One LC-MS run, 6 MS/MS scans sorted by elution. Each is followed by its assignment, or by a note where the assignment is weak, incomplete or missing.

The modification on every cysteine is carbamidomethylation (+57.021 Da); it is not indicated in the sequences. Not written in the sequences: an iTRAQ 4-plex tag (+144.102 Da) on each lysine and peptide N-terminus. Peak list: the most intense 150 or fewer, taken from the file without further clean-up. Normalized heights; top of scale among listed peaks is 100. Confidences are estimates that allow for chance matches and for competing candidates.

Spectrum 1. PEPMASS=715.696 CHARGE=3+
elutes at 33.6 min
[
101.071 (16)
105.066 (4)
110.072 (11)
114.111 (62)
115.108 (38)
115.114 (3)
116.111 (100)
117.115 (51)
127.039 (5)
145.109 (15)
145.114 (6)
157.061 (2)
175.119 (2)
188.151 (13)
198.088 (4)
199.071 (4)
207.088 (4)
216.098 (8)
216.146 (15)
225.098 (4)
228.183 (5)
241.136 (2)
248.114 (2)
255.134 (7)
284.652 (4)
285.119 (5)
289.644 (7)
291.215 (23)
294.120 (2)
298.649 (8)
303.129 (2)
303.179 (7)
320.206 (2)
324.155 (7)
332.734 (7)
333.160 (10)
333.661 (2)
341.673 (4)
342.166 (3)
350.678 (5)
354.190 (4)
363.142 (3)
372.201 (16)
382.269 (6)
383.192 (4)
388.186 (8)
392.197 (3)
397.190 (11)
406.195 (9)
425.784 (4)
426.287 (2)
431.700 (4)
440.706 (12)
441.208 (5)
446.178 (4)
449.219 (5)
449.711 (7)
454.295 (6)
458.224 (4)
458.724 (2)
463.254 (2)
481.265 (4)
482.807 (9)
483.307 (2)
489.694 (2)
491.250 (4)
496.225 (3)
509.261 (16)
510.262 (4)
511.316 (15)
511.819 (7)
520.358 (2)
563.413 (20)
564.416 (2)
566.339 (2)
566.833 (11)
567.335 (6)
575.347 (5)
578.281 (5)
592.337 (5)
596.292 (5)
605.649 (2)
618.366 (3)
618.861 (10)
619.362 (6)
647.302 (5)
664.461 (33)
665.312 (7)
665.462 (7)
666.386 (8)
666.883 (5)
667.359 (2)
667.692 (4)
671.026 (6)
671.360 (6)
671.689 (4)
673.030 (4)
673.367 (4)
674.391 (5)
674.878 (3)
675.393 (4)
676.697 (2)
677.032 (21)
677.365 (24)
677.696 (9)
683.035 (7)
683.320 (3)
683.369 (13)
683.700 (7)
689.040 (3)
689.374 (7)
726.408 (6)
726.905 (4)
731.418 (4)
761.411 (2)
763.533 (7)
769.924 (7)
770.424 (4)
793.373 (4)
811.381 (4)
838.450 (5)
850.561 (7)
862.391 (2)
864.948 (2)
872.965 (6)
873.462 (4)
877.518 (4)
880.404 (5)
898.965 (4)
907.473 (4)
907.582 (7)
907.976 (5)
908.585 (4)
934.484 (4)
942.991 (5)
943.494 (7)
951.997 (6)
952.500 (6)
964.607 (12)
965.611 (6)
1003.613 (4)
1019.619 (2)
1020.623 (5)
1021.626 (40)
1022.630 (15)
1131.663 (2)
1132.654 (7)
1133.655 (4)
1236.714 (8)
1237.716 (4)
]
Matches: {"ASS[+79.9663]HSSQSQGGGSVTKK": "98%"}
Peak identities: imm. Q = 101.07, imm. H = 110.07, reporter ion = 114.11, reporter ion = 115.11, reporter ion = 115.11, reporter ion = 116.11, reporter ion = 117.12, cleaved tag = 145.11, a1 = 188.15, int SQ-H2O = 198.09, int HS-H2O = 207.09, int SQ = 216.10, b1 = 216.15, int HS = 225.10, b4-H3PO4++ = 255.13, int SSQ-H2O = 285.12, y1 = 291.22, b5-H3PO4++ = 298.65, int SSQ = 303.13, b2 = 303.18, y3++ = 332.73, b6-H3PO4++ = 342.17, b3-H3PO4 = 372.20, y4++ = 382.27, b7-H3PO4++ = 406.20, y5++ = 425.78, y5++ M+1 = 426.29, b7-H2O++ = 446.18, b8-H3PO4++ = 449.71, y6++ = 454.30, y7++ = 482.81, y7++ M+1 = 483.31, b8-H2O++ = 489.69, b4-H3PO4 = 509.26, b4-H3PO4 M+1 = 510.26, y8++ = 511.32, y8++ M+1 = 511.82, y2 = 563.41, y2 M+1 = 564.42, y9-H2O++ = 566.34, y9-NH3++ = 566.83, y9-NH3++ M+1 = 567.34, y9++ = 575.35, b5-H3PO4 = 596.29, y10++ = 618.86, y10++ M+1 = 619.36, y3 = 664.46, y3 M+1 = 665.46, precursor-H3PO4+++ = 683.04, b6-H3PO4 = 683.32, precursor-H3PO4+++ M+1 = 683.37, precursor-H3PO4+++ M+2 = 683.70, y12++ = 726.41, y12++ M+1 = 726.91, y13-NH3++ = 761.41, y4 = 763.53, y13++ = 769.92, y13++ M+1 = 770.42, b7-H3PO4 = 811.38, y14++ = 838.45, y5 = 850.56, y15-H3PO4++ = 872.97, y15-H3PO4++ M+1 = 873.46, y6 = 907.58, y6 M+1 = 908.59, y7 = 964.61, y7 M+1 = 965.61, y8-H2O = 1003.61, y8 = 1021.63, y8 M+1 = 1022.63, y9-NH3 = 1132.65, y9-NH3 M+1 = 1133.66, y10 = 1236.71, y10 M+1 = 1237.72

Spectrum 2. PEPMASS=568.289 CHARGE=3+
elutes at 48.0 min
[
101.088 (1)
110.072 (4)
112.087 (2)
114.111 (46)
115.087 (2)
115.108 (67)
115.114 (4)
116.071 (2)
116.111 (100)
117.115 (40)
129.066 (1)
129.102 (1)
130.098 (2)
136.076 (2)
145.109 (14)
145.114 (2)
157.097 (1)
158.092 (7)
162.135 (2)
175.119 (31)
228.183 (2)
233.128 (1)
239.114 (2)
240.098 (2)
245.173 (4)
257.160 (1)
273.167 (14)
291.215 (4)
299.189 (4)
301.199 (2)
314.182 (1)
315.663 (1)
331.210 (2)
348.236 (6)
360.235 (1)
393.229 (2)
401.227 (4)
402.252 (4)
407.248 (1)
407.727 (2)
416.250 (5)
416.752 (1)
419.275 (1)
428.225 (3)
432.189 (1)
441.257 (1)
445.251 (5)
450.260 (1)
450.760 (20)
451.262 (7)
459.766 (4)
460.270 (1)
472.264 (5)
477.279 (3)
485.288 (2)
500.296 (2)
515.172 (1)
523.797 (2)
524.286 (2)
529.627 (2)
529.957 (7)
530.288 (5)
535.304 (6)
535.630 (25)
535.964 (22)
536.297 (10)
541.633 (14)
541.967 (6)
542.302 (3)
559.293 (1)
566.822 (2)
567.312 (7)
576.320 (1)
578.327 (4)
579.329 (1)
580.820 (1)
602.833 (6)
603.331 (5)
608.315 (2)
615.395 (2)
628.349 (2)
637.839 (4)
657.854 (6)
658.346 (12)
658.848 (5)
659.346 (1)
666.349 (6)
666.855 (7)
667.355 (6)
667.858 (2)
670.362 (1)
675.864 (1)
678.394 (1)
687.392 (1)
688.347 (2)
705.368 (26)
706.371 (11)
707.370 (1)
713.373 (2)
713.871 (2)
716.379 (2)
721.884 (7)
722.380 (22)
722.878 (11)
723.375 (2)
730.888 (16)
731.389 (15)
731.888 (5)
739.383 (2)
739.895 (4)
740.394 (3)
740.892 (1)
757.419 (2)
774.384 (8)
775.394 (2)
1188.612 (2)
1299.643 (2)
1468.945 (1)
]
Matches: {"QQASKS[+79.9663]PYNGVR": "99%"}
Peak identities: imm. R-NH3 = 112.09, reporter ion = 114.11, reporter ion = 115.11, reporter ion = 115.11, reporter ion = 116.11, reporter ion = 117.12, int GV-CO = 129.10, imm. Y = 136.08, cleaved tag = 145.11, int GV = 157.10, y1-NH3 = 158.09, y1 = 175.12, a1 = 245.17, y2-NH3 = 257.16, b1 = 273.17, y3-NH3 = 314.18, y3 = 331.21, int SK = 360.24, b2 = 401.23, b5-H2O++ = 407.25, b5++ = 416.25, b5++ M+1 = 416.75, y4-NH3 = 428.23, int PYNG = 432.19, y4 = 445.25, b6-H3PO4++ = 450.76, b6-H3PO4++ M+1 = 451.26, b3 = 472.26, y8-H3PO4++ = 523.80, precursor-H3PO4+++ = 535.63, precursor-H3PO4+++ M+1 = 535.96, precursor-H3PO4+++ M+2 = 536.30, b4 = 559.29, b8-H3PO4++ = 580.82, y10-H3PO4++ = 602.83, y10-H3PO4++ M+1 = 603.33, y5 = 608.32, b9-H3PO4++ = 637.84, b10-H3PO4++ = 666.35, y11-H3PO4++ = 666.86, y11-H3PO4++ M+1 = 667.36, y11-H3PO4++ M+2 = 667.86, y6-NH3 = 688.35, y6 = 705.37, y6 M+1 = 706.37, y6 M+2 = 707.37, y7-H3PO4 = 774.38, y7-H3PO4 M+1 = 775.39

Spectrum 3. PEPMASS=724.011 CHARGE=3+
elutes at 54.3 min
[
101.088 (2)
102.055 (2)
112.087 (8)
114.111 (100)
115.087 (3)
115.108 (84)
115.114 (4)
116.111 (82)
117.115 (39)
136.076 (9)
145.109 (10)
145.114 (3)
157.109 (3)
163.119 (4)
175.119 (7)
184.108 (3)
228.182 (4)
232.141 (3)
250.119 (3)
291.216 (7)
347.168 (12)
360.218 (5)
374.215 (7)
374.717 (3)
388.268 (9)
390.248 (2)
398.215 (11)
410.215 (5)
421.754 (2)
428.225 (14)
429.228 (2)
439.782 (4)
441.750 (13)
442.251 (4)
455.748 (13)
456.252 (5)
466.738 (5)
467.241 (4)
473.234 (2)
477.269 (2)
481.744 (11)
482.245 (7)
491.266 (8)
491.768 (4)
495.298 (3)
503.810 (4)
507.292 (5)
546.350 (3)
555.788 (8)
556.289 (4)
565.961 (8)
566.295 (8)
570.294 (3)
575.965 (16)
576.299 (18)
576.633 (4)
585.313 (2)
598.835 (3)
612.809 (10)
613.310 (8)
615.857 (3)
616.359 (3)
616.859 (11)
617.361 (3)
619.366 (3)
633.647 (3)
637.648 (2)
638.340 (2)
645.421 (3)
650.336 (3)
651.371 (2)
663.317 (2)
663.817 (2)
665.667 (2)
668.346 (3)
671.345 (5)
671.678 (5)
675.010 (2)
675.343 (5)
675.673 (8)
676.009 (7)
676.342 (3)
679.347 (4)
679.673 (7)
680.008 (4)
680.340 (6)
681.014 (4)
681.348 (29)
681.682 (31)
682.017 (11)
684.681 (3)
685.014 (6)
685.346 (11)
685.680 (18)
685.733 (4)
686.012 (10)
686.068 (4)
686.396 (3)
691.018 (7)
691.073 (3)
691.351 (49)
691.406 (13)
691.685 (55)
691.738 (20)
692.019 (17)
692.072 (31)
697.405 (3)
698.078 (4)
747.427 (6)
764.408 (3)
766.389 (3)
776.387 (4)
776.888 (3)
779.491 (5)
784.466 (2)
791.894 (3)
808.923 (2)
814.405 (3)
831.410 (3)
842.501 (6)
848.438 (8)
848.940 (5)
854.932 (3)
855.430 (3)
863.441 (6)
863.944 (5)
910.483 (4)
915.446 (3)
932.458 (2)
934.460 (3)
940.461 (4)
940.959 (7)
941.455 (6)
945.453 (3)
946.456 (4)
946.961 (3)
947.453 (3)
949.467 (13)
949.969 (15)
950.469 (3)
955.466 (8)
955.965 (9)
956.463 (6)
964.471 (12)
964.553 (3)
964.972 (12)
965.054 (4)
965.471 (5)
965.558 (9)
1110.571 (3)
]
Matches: {"SDKQYAENYTRPSS[+79.9663]R": "70%", "SDKQYAENYTRPS[+79.9663]SR": "25%", "SDKQYAENYT[+79.9663]RPSSR": "5%"}
Peak identities under the best match: imm. E = 102.06, imm. R-NH3 = 112.09, reporter ion = 114.11, reporter ion = 115.11, reporter ion = 115.11, reporter ion = 116.11, reporter ion = 117.12, imm. Y = 136.08, cleaved tag = 145.11, y1-H2O = 157.11, y1 = 175.12, b1 = 232.14, b2 = 347.17, b4++ = 374.22, b4++ M+1 = 374.72, y4-H3PO4 = 428.23, y4-H3PO4 M+1 = 429.23, b5++ = 455.75, b5++ M+1 = 456.25, y8-H3PO4++ = 481.74, y8-H3PO4++ M+1 = 482.25, b6++ = 491.27, b6++ M+1 = 491.77, b7++ = 555.79, b7++ M+1 = 556.29, b8++ = 612.81, b8++ M+1 = 613.31, b3 = 619.37, y11-H3PO4++ = 663.32, y11-H3PO4++ M+1 = 663.82, precursor-H3PO4+++ = 691.35, precursor-H3PO4+++ M+1 = 691.69, precursor-H3PO4+++ M+2 = 692.02, b4 = 747.43, b11-NH3++ = 814.41, y7-H3PO4 = 848.44, y13-H3PO4++ = 863.44, y13-H3PO4++ M+1 = 863.94, b5 = 910.48, b14-H3PO4++ = 949.47, b14-H3PO4++ M+1 = 949.97, b14-H3PO4++ M+2 = 950.47, b7 = 1110.57

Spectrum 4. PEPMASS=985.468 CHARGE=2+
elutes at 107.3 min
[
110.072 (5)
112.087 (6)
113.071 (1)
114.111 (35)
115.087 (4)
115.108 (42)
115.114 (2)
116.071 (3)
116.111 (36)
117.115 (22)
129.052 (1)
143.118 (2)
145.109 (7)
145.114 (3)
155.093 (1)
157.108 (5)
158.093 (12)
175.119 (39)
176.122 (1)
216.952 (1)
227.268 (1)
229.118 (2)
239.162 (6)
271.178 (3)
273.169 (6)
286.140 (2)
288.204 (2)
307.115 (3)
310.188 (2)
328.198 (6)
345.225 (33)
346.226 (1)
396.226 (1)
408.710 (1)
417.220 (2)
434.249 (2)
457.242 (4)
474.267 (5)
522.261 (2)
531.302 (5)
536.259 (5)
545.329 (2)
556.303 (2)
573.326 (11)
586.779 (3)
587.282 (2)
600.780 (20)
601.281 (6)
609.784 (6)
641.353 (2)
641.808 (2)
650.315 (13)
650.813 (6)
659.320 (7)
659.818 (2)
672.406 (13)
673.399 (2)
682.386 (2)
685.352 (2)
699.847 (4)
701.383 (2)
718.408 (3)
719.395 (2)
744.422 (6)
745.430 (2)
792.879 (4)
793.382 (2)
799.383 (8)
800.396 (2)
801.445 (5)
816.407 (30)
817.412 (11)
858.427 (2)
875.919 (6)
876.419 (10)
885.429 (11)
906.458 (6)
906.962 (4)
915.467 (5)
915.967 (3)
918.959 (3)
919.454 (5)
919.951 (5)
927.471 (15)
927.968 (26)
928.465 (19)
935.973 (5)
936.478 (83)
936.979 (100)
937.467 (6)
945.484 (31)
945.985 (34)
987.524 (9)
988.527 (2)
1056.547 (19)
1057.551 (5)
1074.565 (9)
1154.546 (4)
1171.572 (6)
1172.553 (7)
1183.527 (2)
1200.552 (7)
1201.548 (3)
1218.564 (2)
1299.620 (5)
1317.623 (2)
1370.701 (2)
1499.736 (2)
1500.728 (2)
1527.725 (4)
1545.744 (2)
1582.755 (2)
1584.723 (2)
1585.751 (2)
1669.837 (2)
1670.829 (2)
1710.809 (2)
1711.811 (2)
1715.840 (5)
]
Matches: {"QGSRQDS[+79.9663]WEVVEGLR": "99%"}
Peak identities: imm. R-NH3 = 112.09, reporter ion = 114.11, reporter ion = 115.11, reporter ion = 115.11, reporter ion = 116.11, reporter ion = 117.12, cleaved tag = 145.11, y1-H2O = 157.11, y1-NH3 = 158.09, y1 = 175.12, y1 M+1 = 176.12, int EV = 229.12, y2-NH3 = 271.18, b1 = 273.17, int VEG = 286.14, y2 = 288.20, y3-NH3 = 328.20, y3 = 345.23, y3 M+1 = 346.23, b3 = 417.22, y4-NH3 = 457.24, y4 = 474.27, b8-H3PO4++ = 536.26, a4 = 545.33, b4-NH3 = 556.30, b4 = 573.33, b9-H3PO4++ = 600.78, b9-H3PO4++ M+1 = 601.28, b10-H3PO4++ = 650.32, b10-H3PO4++ M+1 = 650.81, y6 = 672.41, b11-H3PO4++ = 699.85, b5 = 701.38, b13-H3PO4++ = 792.88, b13-H3PO4++ M+1 = 793.38, b6-NH3 = 799.38, y14-H3PO4++ = 800.40, y7 = 801.45, b6 = 816.41, b6 M+1 = 817.41, b7-H3PO4 = 885.43, precursor-H3PO4++ = 936.48, precursor-H3PO4++ M+1 = 936.98, y8 = 987.52, y8 M+1 = 988.53, y9-H3PO4 = 1056.55, y9-H3PO4 M+1 = 1057.55, y10-H3PO4 = 1171.57, b9-H3PO4 = 1200.55, b9-H3PO4 M+1 = 1201.55, b10-H3PO4 = 1299.62, b12-H3PO4 = 1527.73

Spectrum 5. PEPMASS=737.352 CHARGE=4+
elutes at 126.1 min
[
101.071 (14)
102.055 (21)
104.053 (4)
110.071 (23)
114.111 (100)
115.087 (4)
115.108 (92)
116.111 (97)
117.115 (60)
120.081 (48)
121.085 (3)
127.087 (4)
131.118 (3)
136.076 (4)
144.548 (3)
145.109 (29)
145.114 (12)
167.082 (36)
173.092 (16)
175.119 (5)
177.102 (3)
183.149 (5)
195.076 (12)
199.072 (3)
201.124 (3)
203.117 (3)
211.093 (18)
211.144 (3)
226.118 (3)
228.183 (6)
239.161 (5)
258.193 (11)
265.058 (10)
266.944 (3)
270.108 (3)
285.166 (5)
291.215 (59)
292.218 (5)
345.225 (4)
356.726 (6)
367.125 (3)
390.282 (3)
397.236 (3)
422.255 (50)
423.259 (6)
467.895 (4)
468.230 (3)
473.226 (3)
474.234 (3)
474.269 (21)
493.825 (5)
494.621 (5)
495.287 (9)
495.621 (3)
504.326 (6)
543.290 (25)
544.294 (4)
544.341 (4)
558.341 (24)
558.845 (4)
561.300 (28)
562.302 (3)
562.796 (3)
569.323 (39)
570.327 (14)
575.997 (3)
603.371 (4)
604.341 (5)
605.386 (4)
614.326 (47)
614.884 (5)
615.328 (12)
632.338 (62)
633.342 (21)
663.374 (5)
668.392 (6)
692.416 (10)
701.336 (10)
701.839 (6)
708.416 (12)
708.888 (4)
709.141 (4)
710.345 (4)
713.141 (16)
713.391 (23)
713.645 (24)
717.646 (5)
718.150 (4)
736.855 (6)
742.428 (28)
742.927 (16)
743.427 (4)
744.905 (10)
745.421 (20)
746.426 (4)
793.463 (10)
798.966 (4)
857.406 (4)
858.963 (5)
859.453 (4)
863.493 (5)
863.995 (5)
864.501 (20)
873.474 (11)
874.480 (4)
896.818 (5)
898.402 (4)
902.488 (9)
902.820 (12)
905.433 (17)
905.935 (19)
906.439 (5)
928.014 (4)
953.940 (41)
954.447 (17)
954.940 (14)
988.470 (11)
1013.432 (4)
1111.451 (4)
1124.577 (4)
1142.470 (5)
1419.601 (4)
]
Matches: {"ISESALQPS[+79.9663]PPPRGDYDDEVFMK": "99%"}
Peak identities: imm. Q = 101.07, imm. E = 102.06, imm. M = 104.05, reporter ion = 114.11, reporter ion = 115.11, reporter ion = 116.11, reporter ion = 117.12, imm. F = 120.08, imm. F M+1 = 121.09, imm. Y = 136.08, cleaved tag = 145.11, y2-NH3++ = 203.12, int QP = 226.12, b1 = 258.19, int PS[+79.9663] = 265.06, y3++ = 285.17, y1 = 291.22, y1 M+1 = 292.22, b2 = 345.23, y2 = 422.26, y2 M+1 = 423.26, b3 = 474.27, b4-H2O = 543.29, b4-H2O M+1 = 544.29, b4 = 561.30, b4 M+1 = 562.30, y3 = 569.32, y3 M+1 = 570.33, a5 = 604.34, b5-H2O = 614.33, b5-H2O M+1 = 615.33, b5 = 632.34, b5 M+1 = 633.34, y4 = 668.39, b6 = 745.42, b6 M+1 = 746.43, b7 = 873.47, b7 M+1 = 874.48, y14++ = 905.43, y14++ M+1 = 905.94, y14++ M+2 = 906.44, y16-H3PO4++ = 988.47

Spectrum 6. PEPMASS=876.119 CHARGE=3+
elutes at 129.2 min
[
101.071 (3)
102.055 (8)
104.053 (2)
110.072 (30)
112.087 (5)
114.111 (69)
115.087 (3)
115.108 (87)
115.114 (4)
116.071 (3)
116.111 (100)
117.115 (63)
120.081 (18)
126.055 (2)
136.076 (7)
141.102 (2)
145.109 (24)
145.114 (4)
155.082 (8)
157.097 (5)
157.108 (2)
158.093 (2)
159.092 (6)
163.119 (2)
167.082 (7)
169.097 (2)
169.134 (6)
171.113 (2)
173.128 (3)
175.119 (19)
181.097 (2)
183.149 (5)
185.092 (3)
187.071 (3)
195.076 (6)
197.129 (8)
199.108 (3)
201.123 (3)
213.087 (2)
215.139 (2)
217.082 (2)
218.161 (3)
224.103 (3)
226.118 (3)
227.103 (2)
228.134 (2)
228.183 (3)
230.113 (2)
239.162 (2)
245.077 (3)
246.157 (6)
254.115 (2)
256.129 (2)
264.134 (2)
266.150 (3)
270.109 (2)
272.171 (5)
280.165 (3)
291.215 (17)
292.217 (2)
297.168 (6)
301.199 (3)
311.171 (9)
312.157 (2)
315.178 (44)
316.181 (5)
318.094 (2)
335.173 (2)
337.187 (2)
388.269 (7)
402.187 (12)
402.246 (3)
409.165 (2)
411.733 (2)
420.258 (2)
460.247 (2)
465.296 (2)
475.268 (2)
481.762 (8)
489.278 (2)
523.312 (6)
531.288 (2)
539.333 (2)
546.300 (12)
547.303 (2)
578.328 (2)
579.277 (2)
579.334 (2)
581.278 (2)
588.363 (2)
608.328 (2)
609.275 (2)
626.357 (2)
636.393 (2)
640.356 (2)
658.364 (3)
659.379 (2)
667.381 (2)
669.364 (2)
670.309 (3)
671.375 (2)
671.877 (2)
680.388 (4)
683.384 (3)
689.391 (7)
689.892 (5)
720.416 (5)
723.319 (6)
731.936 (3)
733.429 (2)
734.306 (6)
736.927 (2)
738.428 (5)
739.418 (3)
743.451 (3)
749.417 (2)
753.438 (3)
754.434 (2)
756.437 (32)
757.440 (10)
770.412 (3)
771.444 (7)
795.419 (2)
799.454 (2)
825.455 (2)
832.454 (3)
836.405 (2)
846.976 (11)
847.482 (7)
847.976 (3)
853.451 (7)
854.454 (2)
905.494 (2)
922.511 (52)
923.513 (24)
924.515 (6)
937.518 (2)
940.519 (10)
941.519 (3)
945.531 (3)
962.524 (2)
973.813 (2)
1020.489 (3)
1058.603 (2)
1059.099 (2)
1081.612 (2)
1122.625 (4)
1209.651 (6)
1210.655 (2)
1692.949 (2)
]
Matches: {"TS[+79.9663]PVNLPNKSSIPS[+79.9663]PIGGSLGR": "90%"}
Peak identities: imm. R-NH3 = 112.09, reporter ion = 114.11, reporter ion = 115.11, reporter ion = 115.11, reporter ion = 116.11, reporter ion = 117.12, cleaved tag = 145.11, y1-H2O = 157.11, y1-NH3 = 158.09, y1 = 175.12, a1 = 218.16, int IGG = 228.13, b1 = 246.16, int PVN = 311.17, b2-H3PO4 = 315.18, b2-H3PO4 M+1 = 316.18, y5 = 489.28, y6 = 546.30, y6 M+1 = 547.30, a4 = 581.28, b4 = 609.28, int PNKSS = 658.36, y7 = 659.38, b5 = 723.32, b6-H3PO4 = 738.43, y8 = 756.44, y8 M+1 = 757.44, int PNKSSI = 771.44, b12-NH3++ = 795.42, y9-H3PO4 = 825.46, b6 = 836.41, y16-H3PO4++ = 846.98, y16-H3PO4++ M+1 = 847.48, y16-H3PO4++ M+2 = 847.98, y10-H3PO4 = 922.51, y10-H3PO4 M+1 = 923.51, y10-H3PO4 M+2 = 924.52, y10 = 1020.49, y20-H3PO4++ = 1058.60, y20-H3PO4++ M+1 = 1059.10, y12-H3PO4 = 1122.63, y13-H3PO4 = 1209.65, y13-H3PO4 M+1 = 1210.66, y16-H3PO4 = 1692.95

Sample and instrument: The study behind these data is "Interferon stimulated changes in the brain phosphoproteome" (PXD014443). The sample derives from Mus musculus. Experimental condition: material: primary astrocytes; extract: singly phosphorylated peptides; fraction: 2. The enzyme used for digestion was trypsin. Acquired on Q Exactive.